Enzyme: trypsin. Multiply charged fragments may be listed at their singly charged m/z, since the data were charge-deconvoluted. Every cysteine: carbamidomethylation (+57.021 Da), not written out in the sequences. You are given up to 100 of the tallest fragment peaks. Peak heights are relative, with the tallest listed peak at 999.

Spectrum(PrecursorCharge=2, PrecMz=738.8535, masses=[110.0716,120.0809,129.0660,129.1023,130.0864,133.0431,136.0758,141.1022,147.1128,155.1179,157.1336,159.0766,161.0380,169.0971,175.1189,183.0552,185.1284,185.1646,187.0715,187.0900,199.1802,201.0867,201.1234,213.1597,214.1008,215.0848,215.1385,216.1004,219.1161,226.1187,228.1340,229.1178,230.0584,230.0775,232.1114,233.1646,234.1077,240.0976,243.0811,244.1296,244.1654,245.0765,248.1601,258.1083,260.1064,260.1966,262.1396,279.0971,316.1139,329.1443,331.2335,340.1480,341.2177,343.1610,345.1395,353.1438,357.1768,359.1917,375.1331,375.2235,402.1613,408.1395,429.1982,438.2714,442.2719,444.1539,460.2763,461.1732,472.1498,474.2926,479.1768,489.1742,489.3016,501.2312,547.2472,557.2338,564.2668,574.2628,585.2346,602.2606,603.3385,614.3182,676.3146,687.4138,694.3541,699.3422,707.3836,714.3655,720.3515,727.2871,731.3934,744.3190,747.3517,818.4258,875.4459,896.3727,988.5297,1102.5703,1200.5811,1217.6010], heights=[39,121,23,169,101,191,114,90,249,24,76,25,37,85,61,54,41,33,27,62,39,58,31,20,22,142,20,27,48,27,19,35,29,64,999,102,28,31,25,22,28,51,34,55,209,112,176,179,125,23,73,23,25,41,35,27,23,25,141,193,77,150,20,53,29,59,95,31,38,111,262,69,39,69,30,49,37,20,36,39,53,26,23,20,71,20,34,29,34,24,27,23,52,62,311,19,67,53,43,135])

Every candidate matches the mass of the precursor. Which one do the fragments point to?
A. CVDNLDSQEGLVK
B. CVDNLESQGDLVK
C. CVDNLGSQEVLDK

The answer is C. Tally of matched b and y ions: 9 for A, 10 for B and 15 for C.

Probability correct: 99%
Annotation: y1-18 at 129.1023; y1-17 at 130.0864; a1 at 133.0431; y1 at 147.1128; int VL-28 at 185.1646; int EV-28 at 201.1234; int VL at 213.1597; int NL at 228.1340; int EV at 229.1178; int DN at 230.0775; a2 at 232.1114; int QE-18 at 240.0976; y2-18 at 244.1296; int QE at 258.1083; b2 at 260.1064; y2 at 262.1396; int VDN at 329.1443; int DNL at 343.1610; int SQE at 345.1395; int QEV at 357.1768; b3 at 375.1331; y3 at 375.2235; int GSQE at 402.1613; b4-17 at 472.1498; y4 at 474.2926; b4 at 489.1742; a5 at 574.2628; b5-17 at 585.2346; b5 at 602.2606; y5 at 603.3385; y6-17 at 714.3655; y6 at 731.3934; y7 at 818.4258; y8 at 875.4459; y9 at 988.5297; y10 at 1102.5703; y11-17 at 1200.5811; y11 at 1217.6010